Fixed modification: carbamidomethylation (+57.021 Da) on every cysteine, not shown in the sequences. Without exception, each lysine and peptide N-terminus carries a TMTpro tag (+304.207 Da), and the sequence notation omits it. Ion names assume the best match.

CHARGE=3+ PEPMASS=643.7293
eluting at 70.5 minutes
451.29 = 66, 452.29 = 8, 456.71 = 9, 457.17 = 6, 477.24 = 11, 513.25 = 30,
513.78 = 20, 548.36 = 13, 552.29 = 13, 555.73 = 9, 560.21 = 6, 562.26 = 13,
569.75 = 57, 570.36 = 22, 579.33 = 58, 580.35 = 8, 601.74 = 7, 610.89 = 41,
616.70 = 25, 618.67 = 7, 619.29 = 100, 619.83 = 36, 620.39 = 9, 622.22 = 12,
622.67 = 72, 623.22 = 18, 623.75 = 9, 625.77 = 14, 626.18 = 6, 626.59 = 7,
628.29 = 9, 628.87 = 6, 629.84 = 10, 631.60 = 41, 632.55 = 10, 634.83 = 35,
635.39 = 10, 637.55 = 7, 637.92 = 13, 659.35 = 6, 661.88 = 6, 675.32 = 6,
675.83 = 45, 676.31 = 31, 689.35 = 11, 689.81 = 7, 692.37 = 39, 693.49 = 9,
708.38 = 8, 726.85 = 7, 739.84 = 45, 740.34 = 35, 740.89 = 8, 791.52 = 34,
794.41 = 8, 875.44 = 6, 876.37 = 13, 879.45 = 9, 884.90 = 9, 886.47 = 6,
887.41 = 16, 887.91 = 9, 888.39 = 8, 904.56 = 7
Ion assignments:
y1 +K	451.29
y2 +Q	579.33
y3 +L	692.37
y4 +V	791.52
y5 +I	904.56
y10^2+	726.85
b2 +GD	477.24
b6^2+	456.71
b7^2+ +L	513.25
b8^2+ +I	569.75
b9^2+ +V	619.29
b10^2+ +L	675.83
b11^2+ +Q	739.84
a3	548.36
parent-H2O^3+	637.92
y1 iso1	452.29
y2 iso1	580.35
y3 iso1	693.49
Peptide call: GDVHQALIVLQK
Est. probability: 0.99
Monoisotopic mass: 1928.1704 Da | From protein: Serine/threonine-protein kinase ATR (ATR, Q13535) | Species: Homo sapiens | Order not fixed by the main ion series: G1-D2, V3-A6

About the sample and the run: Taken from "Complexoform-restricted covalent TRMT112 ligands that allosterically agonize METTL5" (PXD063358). Species of origin: Homo sapiens. Proteins were cut into peptides with trypsin. Acquired with CID fragmentation. Fragment masses are of low resolution, good to about 0.5 m/z.